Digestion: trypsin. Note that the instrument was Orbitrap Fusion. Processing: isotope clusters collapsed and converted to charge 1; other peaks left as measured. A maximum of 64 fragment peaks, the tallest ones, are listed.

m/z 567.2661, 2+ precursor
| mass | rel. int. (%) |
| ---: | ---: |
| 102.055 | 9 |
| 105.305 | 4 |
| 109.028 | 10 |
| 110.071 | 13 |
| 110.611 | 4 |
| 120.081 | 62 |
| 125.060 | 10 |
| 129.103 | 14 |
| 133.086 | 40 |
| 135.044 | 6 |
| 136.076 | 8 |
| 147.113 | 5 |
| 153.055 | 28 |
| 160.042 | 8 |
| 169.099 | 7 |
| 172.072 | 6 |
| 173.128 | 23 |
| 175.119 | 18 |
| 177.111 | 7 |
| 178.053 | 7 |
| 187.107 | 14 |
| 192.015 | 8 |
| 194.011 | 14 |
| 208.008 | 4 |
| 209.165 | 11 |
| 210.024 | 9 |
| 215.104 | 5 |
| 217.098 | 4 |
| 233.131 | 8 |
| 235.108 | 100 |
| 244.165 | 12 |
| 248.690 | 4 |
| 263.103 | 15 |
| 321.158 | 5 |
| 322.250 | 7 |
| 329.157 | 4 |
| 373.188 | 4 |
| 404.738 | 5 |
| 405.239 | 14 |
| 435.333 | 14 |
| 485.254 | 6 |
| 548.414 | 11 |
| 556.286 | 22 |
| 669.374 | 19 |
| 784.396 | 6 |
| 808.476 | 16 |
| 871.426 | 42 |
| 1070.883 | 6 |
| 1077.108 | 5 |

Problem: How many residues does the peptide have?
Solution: 9 amino acid residues.

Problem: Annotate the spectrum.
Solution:
- 175.119: y1 +R
- 485.254: y3 +FY
- 556.286: y4 +A
- 669.374: y5 +L
- 784.396: y6 +D
- 871.426: y7 +S
- 263.103: b2 +DF
- 321.158: y2-NH3
- 235.108: a2
- 120.081: immonium F
- 136.076: immonium Y

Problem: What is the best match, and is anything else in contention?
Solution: DFSDLAFYR, probability 0.99

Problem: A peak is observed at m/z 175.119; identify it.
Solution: Ion y1 is the peak at m/z 175.119: the last residue (R), charge 1+.

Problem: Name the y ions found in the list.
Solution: y1, y3, y4, y5, y6 and y7.